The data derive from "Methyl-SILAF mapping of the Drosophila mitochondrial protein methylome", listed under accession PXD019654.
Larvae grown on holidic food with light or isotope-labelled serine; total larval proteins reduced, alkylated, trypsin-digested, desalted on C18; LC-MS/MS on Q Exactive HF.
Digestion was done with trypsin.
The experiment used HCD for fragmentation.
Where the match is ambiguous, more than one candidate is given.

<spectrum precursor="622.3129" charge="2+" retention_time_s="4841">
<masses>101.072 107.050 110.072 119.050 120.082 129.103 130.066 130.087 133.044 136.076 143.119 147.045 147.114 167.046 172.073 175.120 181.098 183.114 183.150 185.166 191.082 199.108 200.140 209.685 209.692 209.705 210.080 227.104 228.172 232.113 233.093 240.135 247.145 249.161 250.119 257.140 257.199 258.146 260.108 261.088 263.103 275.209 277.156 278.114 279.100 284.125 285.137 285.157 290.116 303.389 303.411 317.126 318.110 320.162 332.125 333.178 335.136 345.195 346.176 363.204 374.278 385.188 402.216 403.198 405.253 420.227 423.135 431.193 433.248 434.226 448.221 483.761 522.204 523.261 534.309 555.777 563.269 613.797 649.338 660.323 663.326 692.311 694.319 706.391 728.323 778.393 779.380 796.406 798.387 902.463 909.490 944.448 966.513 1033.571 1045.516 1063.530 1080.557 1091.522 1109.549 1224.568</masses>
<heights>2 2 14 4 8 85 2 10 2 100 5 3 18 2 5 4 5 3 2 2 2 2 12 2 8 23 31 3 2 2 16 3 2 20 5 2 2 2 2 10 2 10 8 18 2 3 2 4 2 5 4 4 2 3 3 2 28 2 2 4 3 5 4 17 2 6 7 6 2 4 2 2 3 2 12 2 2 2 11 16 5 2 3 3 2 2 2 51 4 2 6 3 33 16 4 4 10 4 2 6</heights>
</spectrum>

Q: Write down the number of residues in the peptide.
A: The peptide has 10 residues.

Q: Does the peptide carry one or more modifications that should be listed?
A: Yes, list carbamidomethylation on C7.

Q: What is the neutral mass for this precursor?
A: In daltons, 1242.611, from (m/z − 1.00728) × 2.

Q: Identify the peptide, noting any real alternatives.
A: YNGIFDC(+57.02)VKK
Confidence: confident, 99%

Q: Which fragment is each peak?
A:
mz,ion
120.082,imm. F
129.103,y1-H2O
130.087,y1-NH3
133.044,imm. C(cam)
136.076,imm. Y
147.114,y1
172.073,NG internal
228.172,VK internal
250.119,a2
257.199,y2-H2O
260.108,b2-H2O
261.088,b2-NH3
263.103,FD internal
275.209,y2
278.114,b2
285.157,NGI internal
317.126,b3-H2O
318.110,b3-NH3
335.136,b3
374.278,y3
420.227,a4
423.135,FDC(+57.02) internal
431.193,b4-NH3
448.221,b4
483.761,y8++
522.204,FDC(+57.02)V internal
534.309,y4
613.797,prec-NH3++
649.338,y5
692.311,b6-H2O
778.393,y6-H2O
779.380,y6-NH3
796.406,y6
909.490,y7
966.513,y8
1063.530,y9-NH3
1080.557,y9

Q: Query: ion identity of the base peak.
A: The signal at m/z 136.076 is annotated imm. Y: the immonium ion of tyrosine.

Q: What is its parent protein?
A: Citrate transport protein (sea, Q7KSQ0), residues 72 to 81.

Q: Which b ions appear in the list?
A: b2, b3 and b4.